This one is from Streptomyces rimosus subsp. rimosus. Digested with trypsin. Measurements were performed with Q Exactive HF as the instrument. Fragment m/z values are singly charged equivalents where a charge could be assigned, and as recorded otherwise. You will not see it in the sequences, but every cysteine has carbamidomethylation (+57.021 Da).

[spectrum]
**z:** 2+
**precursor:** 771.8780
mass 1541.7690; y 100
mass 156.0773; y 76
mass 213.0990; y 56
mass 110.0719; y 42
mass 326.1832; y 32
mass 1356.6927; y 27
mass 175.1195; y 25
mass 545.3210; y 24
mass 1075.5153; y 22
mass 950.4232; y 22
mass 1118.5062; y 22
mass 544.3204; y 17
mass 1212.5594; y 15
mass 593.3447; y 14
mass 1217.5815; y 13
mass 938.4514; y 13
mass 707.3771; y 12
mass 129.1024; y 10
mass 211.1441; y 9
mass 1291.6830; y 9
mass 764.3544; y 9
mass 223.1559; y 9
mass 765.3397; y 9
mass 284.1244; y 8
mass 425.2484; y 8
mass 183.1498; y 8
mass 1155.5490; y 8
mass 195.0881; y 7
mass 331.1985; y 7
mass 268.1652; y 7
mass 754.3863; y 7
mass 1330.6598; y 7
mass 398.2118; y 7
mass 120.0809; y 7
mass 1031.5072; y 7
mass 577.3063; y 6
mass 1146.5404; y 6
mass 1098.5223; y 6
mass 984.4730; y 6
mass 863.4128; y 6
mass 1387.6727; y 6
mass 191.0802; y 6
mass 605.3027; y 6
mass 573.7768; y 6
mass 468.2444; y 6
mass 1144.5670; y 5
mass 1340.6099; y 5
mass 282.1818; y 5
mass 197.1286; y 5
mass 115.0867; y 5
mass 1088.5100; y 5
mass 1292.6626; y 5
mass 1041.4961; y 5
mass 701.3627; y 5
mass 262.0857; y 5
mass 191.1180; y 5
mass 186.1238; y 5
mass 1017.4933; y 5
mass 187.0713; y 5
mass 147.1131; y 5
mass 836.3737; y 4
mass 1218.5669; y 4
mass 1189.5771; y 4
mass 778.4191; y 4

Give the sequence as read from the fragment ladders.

The 2+ precursor ion, m/z 771.8780, has neutral mass 1541.741 Da.

The y ions, taken from the C-terminus, build up from water plus a proton (19.018):
y1 156.0773: +137.0595 = H
y2 213.0990: +57.0217 = G
y3 326.1832: +113.0842 = L/I
y4 425.2484: +99.0652 = V
y6 593.3447: +168.0963 = tentatively A + P, order unknown
y7 707.3771: +114.0324 = N
y8 778.4191: +71.0420 = A
y9 938.4514: +160.0323 = C(+57.02)
y10 1075.5153: +137.0639 = H
y11 1146.5404: +71.0251 = A
y13 1356.6927: +210.1523 = tentatively L/I + P, order unknown
Going from the last y ion to the whole peptide (MH+): 186.06 = tentatively A + D, or E + G, order unknown

Start at 1.007 (a proton) and follow the b series from the N-terminus:
b? 187.0713: +186.0640 = tentatively W, or A + D, or E + G, order unknown
b? 284.1244: +97.0531 = P
b? 468.2444: +184.1200 = tentatively A + L/I, order unknown
b? 605.3027: +137.0583 = H
b? 765.3397: +160.0370 = C(+57.02)
b? 836.3737: +71.0340 = A
b? 950.4232: +114.0495 = N
b? 1118.5062: +168.0830 = tentatively A + P, order unknown
b? 1217.5815: +99.0753 = V
b? 1330.6598: +113.0783 = L/I
b? 1387.6727: +57.0129 = G
MH+ minus water minus the last b ion: 137.07 = H

From b 284.1244, y 1146.5404 and the neutral mass: 113.09 = L/I

Result: (186.0640 Da)PLAHCAN(168.0830 Da)VLGH, incomplete where a mass is shown. Mass does not tell L from I, so L stands for either.

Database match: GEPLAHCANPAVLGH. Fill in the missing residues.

186.0640 = GE (calculated 186.064)
168.0830 = PA (calculated 168.090)
Calculated mass 1541.741 Da; observed 1541.741 Da.

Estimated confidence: 99%
Interpreted peaks: y1 156.0773, y2 213.0990, y3 326.1832, y4 425.2484, y6 593.3447, y7 707.3771, y8 778.4191, y9 938.4514, y10 1075.5153, y11 1146.5404, y11^2 573.7768, y13 1356.6927, b2 187.0713, b3 284.1244, b5 468.2444, b6 605.3027, b7 765.3397, b8 836.3737, b9 950.4232, b11 1118.5062, b12 1217.5815, b13 1330.6598, b14 1387.6727, y2-H2O 195.0881, a6 577.3063, a12 1189.5771, internal PL-CO 183.1498, internal PL 211.1441, internal PAV 268.1652, internal PLA 282.1818, immonium H 110.0719